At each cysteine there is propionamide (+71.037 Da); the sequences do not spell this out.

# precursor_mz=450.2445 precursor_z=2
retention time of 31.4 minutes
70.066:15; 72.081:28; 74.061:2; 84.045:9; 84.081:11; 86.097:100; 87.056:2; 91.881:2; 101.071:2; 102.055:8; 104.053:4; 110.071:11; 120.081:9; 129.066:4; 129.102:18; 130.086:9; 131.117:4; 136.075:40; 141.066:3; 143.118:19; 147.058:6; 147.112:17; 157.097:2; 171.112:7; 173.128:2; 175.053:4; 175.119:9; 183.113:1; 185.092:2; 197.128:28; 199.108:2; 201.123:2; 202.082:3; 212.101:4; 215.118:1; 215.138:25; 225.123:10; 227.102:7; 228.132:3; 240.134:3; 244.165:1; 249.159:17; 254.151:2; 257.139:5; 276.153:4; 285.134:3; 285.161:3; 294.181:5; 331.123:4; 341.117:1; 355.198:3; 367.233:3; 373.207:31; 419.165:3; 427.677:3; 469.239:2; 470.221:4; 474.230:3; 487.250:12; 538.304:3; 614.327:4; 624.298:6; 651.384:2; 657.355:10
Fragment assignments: 147.112 y1 +K | 276.153 y2 +E | 373.207 y3 +P | 487.250 y4 +N | 657.355 y6 +GL | 129.102 y1-H2O | 130.086 y1-NH3 | 355.198 y3-H2O | 469.239 y4-H2O | 470.221 y4-NH3 | 225.123 b2-H2O | 102.055 a1 | 215.138 a2 | 143.118 LG-CO internal | 171.112 LG internal | 199.108 PE-CO internal | 212.101 NP internal | 227.102 PE internal | 228.132 LN internal | 70.066 immonium P | 84.045 immonium E-H2O | 84.081 immonium K-NH3 | 86.097 immonium L/I | 87.056 immonium N
Candidate peptides:
* ELGLNPEK (secure)
Modified residues: none
Chemical formula: C39H66N10O14
Error: -1.7 ppm
Explained intensity: 58%
Bonds covered: 5 of 7
Taxon: Homo sapiens
Measured neutral mass: 898.474 Da
Stretches of unproven order: E1-L2, G3-L4

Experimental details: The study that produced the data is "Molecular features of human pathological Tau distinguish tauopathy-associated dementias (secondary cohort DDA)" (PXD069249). Taxon: Homo sapiens. Conditions of this sample: material: brain tissue, Brodmann area 39; extract: sarkosyl-insoluble fraction; clinical group: progressive supranuclear palsy. The peptides result from digestion with trypsin. Fragmentation by HCD; spectra measured on Q Exactive HF.